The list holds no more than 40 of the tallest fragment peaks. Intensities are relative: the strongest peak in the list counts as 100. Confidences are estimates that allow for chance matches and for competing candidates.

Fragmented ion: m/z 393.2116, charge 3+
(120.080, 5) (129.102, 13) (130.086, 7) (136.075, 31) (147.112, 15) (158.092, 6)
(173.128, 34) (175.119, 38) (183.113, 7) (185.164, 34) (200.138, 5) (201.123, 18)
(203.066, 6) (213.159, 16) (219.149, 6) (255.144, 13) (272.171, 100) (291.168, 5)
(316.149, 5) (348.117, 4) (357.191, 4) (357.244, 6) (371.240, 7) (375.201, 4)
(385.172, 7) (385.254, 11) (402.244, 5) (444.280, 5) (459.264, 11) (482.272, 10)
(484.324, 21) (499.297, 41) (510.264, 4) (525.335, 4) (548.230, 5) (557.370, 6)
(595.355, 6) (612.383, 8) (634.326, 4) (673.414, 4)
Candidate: SIDSYLNIPR, confident, 99%
Monoisotopic mass: 1176.6139 Da | Error: -0.8 ppm | Explained intensity: 64% | Bond coverage: 7 of 9 | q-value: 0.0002 | Observed mass: 1176.613 Da
Explained peaks: [(136.075, "Imm-Y"), (158.092, "y1-NH3"), (173.128, "a2"), (175.119, "y1"), (183.113, "b2-H2O"), (201.123, "b2"), (203.066, "int. DS"), (255.144, "y2-NH3"), (272.171, "y2"), (316.149, "b3"), (385.172, "b4-H2O"), (385.254, "y3"), (482.272, "y4-NH3"), (499.297, "y4"), (548.230, "b5-H2O"), (595.355, "y5-NH3"), (612.383, "y5")]

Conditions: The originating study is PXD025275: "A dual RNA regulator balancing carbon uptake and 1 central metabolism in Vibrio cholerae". Taxonomy: Vibrio cholerae O1 biovar El Tor str. N16961. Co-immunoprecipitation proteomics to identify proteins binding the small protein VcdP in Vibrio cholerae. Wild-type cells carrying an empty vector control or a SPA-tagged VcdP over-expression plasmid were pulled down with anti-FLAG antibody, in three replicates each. Digested with trypsin. The spectra come from Q Exactive Plus, and fragmentation was by HCD.